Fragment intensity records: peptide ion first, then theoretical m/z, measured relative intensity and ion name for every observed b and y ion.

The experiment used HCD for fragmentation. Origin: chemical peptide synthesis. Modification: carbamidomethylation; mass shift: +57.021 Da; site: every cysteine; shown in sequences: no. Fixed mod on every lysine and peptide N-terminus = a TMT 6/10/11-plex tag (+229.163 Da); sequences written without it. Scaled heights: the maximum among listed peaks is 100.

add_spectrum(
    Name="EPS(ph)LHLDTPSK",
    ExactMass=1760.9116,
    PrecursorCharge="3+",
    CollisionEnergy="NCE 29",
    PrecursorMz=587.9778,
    peak_mz=[280.68,331.21,359.21,376.28,388.72,437.21,445.26,463.31,493.75,513.79,551.26,560.36,570.33,601.79,661.41,776.44,889.52],
    i=[13,6,15,23,36,17,12,11,4,8,19,100,6,7,36,44,18],
    ann=["y3 2+","y4 2+","b1","y1","y5 2+","b5 2+","y6 2+","y2","b6 2+","y7 2+","b7 2+","y3","y8 2+","b8 2+","y4","y5","y6"]
)

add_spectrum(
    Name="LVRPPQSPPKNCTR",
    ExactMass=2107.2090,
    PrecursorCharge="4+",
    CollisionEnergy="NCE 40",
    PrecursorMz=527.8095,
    peak_mz=[175.12,276.17,299.72,343.25,348.24,367.87,396.77,436.20,442.32,460.80,471.92,502.78,520.33,550.24,551.31,552.84,558.35,589.33,594.82,598.42,601.37,611.69,645.37,658.85,707.38,755.90,883.49,1004.55,1007.62,1101.60,1188.64,1413.75],
    i=[91,12,30,70,6,6,9,9,52,21,9,36,55,12,100,3,42,15,61,12,3,12,48,21,64,55,9,12,6,18,9,3],
    ann=["y1","y2","b3 2+","b1","b4 2+","y7 3+","b5 2+","y3","b2","b6 2+","y10 3+","y6 2+","b10 3+","y4","y7 2+","b8 2+","b11 3+","y13 3+","y8 2+","b3","b9 2+","b12 3+","b13 3+","y9 2+","y10 2+","y11 2+","y13 2+","y6","b7","y7","y8","y10"]
)

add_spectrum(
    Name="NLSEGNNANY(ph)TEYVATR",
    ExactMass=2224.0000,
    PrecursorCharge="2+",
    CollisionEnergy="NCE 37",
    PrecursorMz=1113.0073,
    peak_mz=[175.12,276.17,344.21,347.20,446.27,457.30,544.33,609.34,673.37,730.39,738.38,839.43,844.44,958.48,1029.52,1143.56,1196.50],
    i=[43,12,100,29,14,46,28,24,25,8,6,8,12,12,12,6,3],
    ann=["y1","y2","b1","y3","y4","b2","b3","y5","b4","b5","y6","y7","b6","b7","b8","b9","y9"]
)